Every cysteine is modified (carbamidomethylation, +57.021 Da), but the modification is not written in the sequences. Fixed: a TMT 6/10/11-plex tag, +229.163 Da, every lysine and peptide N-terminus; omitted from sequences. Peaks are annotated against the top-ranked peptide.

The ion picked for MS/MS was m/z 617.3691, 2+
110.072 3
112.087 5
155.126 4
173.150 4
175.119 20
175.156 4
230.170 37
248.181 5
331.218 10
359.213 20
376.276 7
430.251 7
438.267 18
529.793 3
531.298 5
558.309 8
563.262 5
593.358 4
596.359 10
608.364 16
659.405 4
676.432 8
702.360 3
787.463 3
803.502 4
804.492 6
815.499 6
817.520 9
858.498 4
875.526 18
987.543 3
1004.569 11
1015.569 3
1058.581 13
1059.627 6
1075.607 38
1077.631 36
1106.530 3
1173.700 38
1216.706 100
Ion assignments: 112.09 [Imm-R-NH3], 175.12 [y1+], 230.17 [cleaved tag], 331.22 [a1+], 359.21 [b1+], 430.25 [b2+], 438.27 [y6++], 558.31 [b3+], 608.36 [p-H2O++], 659.41 [y4-NH3+], 676.43 [y4+], 702.36 [b5+], 787.46 [y5-NH3+], 804.49 [y5+], 858.50 [y6-NH3+], 875.53 [y6+], 1059.63 [b6+]
Match: EAQGSKR, probability 99%
Modifications: only the fixed ones
Formula: C46[13C]8H94N14[15N]2O16
Mass error: -0.5 ppm
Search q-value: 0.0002
Species: Staphylococcus aureus

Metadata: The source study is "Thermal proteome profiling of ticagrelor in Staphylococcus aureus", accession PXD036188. The sample was sourced from Staphylococcus aureus. Two-dimensional thermal proteome profiling (temperature and ticagrelor concentration) was used to find proteins whose stability or abundance changes when Staphylococcus aureus lysate or live cells are exposed to the antiplatelet drug ticagrelor. This was part of a study of drug combinations in Gram-positive bacteria, where ticagrelor synergised with cationic antibiotics. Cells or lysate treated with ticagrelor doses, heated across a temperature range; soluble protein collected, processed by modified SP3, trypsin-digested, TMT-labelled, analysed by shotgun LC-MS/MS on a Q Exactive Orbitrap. Recorded for this sample: tmt mix: ticagrelor doses and temperatures (2D thermal proteome profiling). Enzyme: trypsin. MS/MS acquired on Q Exactive.